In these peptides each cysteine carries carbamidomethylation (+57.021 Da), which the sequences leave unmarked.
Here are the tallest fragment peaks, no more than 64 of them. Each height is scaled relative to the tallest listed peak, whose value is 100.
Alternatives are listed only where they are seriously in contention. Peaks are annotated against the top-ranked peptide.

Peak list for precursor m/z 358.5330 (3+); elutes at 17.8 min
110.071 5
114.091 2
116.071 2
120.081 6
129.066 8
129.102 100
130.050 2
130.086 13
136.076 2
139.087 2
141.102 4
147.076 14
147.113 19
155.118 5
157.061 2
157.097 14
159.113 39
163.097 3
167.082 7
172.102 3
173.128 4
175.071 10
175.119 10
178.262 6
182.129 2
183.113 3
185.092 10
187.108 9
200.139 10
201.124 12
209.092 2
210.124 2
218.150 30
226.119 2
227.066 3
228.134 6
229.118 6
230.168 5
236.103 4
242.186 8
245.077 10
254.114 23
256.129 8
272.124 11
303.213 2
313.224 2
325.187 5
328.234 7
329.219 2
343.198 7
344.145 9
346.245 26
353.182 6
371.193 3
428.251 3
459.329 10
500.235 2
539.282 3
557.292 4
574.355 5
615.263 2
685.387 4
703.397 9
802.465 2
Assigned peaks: 147.113 y1 +K, 218.150 y2 +A, 346.245 y3 +K, 459.329 y4 +I, 230.168 y4^2+, 574.355 y5 +D, 703.397 y6 +E, 802.465 y7 +V, 185.092 b2 +PS, 272.124 b3 +S, 371.193 b4 +V, 500.235 b5 +E, 615.263 b6 +D, 129.102 y1-H2O, 130.086 y1-NH3, 200.139 y2-H2O, 201.124 y2-NH3, 328.234 y3-H2O, 329.219 y3-NH3, 685.387 y6-H2O, 343.198 y6-H2O^2+, 167.082 b2-H2O, 254.114 b3-H2O, 353.182 b4-H2O, 157.097 a2, 313.224 internal IKA, 344.145 internal VED, 428.251 internal DIKA
Best match: PSSVEDIKAK - very strong
Calculated mass: 1072.5764 Da; Precursor mass error: +0.7 ppm; Explained intensity: 63%; Neutral mass: 1072.577 Da; Residues the ladder does not order: P1-S2

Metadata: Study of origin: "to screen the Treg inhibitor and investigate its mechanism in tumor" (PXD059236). The sample was sourced from Homo sapiens. Conditions of this sample: strain: HEK293T expressing RUNX1-Clu-Myc; genotype: overexpression of RUNX1-Clu-Myc; treatment: MG132 then Lanatoside C; dose: MG132 5 µM; time: MG132 1 h, then Lanatoside C 6 h. Proteins were proteolysed with trypsin. Instrument and fragmentation method: Orbitrap Fusion Lumos, HCD.